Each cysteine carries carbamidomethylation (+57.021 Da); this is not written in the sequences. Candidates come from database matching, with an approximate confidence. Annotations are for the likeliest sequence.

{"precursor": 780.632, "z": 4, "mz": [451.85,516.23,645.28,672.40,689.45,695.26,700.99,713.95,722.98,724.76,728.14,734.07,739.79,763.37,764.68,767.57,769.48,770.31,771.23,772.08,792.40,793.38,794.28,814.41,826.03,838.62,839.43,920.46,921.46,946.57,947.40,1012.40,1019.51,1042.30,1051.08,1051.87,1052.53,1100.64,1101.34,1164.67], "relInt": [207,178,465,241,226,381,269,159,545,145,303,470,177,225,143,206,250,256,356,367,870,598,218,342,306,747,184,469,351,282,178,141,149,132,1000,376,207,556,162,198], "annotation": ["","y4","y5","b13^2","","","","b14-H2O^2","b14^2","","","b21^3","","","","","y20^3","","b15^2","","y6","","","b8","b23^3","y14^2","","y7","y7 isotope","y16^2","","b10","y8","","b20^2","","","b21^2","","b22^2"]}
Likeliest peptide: LKEGAEGEPTSEDTPSKESQVQFEDLLR
Conf.: 0.90
PTMs: none
Monoisotopic mass: 3118.4942 Da
Matched intensity: 62%
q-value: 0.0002
Observed mass: 3118.499 Da

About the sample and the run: The specimen is from Magallana gigas. Conditions of this sample: material: gill mitochondria; extract: phosphoprotein-enriched mitochondrial proteins. Enzymatic digestion was performed using trypsin. Fragment tolerance: 0.5 m/z.